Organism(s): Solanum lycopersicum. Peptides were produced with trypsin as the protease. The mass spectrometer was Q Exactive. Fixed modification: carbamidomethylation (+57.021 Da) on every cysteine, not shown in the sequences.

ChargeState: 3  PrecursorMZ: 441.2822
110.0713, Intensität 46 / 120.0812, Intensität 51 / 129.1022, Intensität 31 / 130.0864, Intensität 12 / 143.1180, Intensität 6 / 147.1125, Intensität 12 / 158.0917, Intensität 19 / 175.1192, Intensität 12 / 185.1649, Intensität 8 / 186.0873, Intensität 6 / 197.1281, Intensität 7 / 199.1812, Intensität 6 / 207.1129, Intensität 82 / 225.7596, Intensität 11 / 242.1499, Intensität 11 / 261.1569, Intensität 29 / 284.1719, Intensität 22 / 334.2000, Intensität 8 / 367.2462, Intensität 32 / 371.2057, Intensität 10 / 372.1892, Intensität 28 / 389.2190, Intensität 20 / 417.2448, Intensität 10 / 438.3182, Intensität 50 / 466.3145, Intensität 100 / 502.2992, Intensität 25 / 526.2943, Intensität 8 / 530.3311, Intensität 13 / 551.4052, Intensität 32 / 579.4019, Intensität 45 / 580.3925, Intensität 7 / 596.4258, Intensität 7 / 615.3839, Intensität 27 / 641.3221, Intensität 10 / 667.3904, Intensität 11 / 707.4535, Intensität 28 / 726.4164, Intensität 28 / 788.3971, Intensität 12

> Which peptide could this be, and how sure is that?
RPLVLQLIQNK
P(correct): 99%

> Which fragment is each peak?
466.3145 = b4; 438.3182 = a4; 579.4019 = b5; 367.2462 = b3; 551.4052 = a5; 129.1022 = y1-H2O; 261.1569 = y2; 707.4535 = b6; 372.1892 = y3-NH3; 726.4164 = y6-NH3; 615.3839 = y5; 502.2992 = y4; 389.2190 = y3; 130.0864 = y1-NH3; 147.1125 = y1; 175.1192 = b3-H2O 2+; 242.1499 = int. LQ; 371.2057 = y3-H2O

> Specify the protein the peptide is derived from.
Dynamin-type G domain-containing protein (A0A3Q7IVX4), residues 83 to 93.